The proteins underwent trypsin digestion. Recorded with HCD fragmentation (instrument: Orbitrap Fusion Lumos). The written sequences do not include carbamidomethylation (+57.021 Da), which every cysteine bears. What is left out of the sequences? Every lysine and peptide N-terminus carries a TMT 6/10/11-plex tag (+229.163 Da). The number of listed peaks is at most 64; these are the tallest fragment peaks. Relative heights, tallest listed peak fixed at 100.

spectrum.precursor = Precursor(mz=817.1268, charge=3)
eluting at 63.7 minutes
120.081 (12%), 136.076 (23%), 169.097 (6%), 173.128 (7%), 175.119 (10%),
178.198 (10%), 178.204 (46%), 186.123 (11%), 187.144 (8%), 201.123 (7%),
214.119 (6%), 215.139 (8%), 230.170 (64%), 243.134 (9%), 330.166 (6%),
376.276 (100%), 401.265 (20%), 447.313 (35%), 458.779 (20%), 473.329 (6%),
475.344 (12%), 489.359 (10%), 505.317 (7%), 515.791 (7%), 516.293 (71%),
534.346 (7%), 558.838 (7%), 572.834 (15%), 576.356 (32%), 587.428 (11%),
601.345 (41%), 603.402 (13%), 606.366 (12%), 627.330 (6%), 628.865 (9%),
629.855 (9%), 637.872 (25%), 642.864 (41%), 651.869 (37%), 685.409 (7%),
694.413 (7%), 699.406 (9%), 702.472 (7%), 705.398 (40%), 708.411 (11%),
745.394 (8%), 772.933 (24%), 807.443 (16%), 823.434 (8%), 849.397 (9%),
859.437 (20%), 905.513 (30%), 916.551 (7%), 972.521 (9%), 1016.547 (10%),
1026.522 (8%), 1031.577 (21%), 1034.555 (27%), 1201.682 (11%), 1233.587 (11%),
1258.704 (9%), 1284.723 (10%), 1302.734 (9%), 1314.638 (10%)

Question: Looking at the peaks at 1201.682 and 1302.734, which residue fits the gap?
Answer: The gap amounts to 101.052; the matching residue is threonine (T) at residue mass 101.048.

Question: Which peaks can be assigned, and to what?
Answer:
m/z 376.276: y1+ +K
m/z 447.313: y2+ +A
m/z 576.356: y3+ +E
m/z 705.398: y4+ +E
m/z 905.513: y6+ +SL
m/z 1034.555: y7+ +E
m/z 587.428: b1+ +K
m/z 401.265: b3++ +VD
m/z 916.551: b4+ +D
m/z 458.779: b4++
m/z 1031.577: b5+ +D
m/z 516.293: b5++
m/z 572.834: b6++ +L
m/z 1201.682: b7+ +G
m/z 601.345: b7++
m/z 1302.734: b8+ +T
m/z 651.869: b8++
m/z 708.411: b9++ +I
m/z 772.933: b10++ +E
m/z 1016.547: y7-H2O+
m/z 1284.723: b8-H2O+
m/z 642.864: b8-H2O++
m/z 699.406: b9-H2O++
m/z 807.443: b11-H2O++
m/z 173.128: int SL-CO
m/z 187.144: int TI-CO
m/z 201.123: int SL
m/z 215.139: int TI
m/z 243.134: int IE
m/z 330.166: int IES
m/z 230.170: tag ion

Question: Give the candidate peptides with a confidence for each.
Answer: KVDDDLGTIESLEEAK
Confidence in the match: 0.99
Not ruled out: none

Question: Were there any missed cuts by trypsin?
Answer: 1; cleavage was missed after K1.

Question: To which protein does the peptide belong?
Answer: Myosin-10 (Myh10, Q61879), residues 1379 to 1394.

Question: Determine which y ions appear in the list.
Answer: y1, y2, y3, y4, y6 and y7.

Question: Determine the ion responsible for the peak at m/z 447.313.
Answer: The ion observed at m/z 447.313 is y2+. It represents the last 2 residues (AK), charge 1+.